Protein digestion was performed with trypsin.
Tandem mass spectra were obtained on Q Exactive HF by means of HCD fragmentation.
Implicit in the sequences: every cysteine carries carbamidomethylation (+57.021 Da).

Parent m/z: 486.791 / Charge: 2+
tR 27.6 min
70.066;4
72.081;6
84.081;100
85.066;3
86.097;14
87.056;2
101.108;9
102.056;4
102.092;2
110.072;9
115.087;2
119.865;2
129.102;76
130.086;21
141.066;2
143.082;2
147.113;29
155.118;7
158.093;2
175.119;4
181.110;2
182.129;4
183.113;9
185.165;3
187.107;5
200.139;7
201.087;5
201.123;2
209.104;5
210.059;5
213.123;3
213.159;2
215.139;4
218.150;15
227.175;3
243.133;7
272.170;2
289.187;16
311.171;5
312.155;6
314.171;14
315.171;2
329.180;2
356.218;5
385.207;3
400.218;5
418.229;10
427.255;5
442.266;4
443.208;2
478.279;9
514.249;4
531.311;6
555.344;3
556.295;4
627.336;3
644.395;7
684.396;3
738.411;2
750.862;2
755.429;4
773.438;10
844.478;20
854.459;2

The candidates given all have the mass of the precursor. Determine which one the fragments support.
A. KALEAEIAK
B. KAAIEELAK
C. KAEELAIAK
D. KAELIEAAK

D fits best. Matched b and y ions by option: 8 for A, 6 for B, 8 for C and 14 for D.

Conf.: 0.99
Fragment annotation: 84.081 imm. K-NH3; 86.097 imm. L/I; 101.108 a1+; 102.056 imm. E; 115.087 internal-AA-CO; 129.102 y1-H2O+; 130.086 y1-NH3+; 143.082 internal-AA; 147.113 y1+; 182.129 b2-H2O+; 183.113 b2-NH3+; 200.139 b2+; 201.087 internal-AE; 201.123 y2-NH3+; 213.123 b4-NH3++; 215.139 internal-EL-CO; 218.150 y2+; 227.175 internal-LI; 243.133 internal-EL; 289.187 y3+; 311.171 b3-H2O+; 312.155 b3-NH3+; 314.171 internal-AEL; 329.180 b3+; 356.218 internal-ELI; 385.207 internal-IEAA; 400.218 y4-H2O+; 418.229 y4+; 427.255 internal-AELI; 442.266 b4+; 478.279 p-NH3++; 531.311 y5+; 555.344 b5+; 644.395 y6+; 684.396 b6+; 738.411 b7-NH3+; 755.429 b7+; 773.438 y7+; 844.478 y8+